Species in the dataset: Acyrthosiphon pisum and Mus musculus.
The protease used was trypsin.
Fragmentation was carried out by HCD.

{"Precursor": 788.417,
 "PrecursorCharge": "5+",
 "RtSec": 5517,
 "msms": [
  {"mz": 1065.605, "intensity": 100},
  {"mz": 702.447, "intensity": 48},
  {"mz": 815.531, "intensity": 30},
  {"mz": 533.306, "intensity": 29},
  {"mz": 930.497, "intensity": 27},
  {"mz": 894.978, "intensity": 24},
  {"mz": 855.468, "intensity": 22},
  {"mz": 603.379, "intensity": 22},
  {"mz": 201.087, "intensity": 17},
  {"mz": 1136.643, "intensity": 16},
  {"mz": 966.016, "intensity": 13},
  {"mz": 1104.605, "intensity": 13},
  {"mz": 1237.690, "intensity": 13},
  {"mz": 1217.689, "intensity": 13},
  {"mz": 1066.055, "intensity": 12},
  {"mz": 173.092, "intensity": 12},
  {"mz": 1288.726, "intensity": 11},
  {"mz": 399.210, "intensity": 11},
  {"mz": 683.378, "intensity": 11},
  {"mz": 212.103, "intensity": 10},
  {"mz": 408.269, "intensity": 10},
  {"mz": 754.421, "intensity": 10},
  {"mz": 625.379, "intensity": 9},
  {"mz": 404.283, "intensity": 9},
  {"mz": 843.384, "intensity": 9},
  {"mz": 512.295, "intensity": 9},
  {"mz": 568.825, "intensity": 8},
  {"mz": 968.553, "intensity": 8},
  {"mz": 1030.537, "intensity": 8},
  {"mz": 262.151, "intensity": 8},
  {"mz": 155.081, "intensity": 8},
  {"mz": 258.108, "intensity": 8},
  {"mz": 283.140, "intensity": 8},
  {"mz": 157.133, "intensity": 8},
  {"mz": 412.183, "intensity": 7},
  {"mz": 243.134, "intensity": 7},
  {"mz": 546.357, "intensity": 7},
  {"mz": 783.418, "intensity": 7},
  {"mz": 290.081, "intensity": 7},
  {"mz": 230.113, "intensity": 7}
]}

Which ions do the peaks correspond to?
262.151 (y2), 399.210 (y3), 512.295 (y4), 625.379 (y5), 754.421 (y6), 855.468 (y7), 968.553 (y8), 1065.605 (y9), 533.306 (y9 2+), 1136.643 (y10), 568.825 (y10 2+), 1237.690 (y11), 683.378 (y13 2+), 783.418 (y15 2+), 894.978 (b14 2+), 930.497 (b15 2+), 966.016 (b16 2+), 1030.537 (b17 2+), 1066.055 (b18 2+), 155.081 (AT-H2O internal), 173.092 (AT internal), 201.087 (EA internal), 212.103 (GAT-H2O internal), 230.113 (GAT internal), 243.134 (EL internal), 258.108 (AEG internal), 290.081 (C(cam)E internal)

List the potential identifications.
VAAGVLC(cam)ELAQDK(tmtpro)EAAEAIEAEGATAPLTELLHSR
Match probability: 99%

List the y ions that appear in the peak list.
y2, y3, y4, y5, y6, y7, y8, y9, y10, y11, y13 and y15.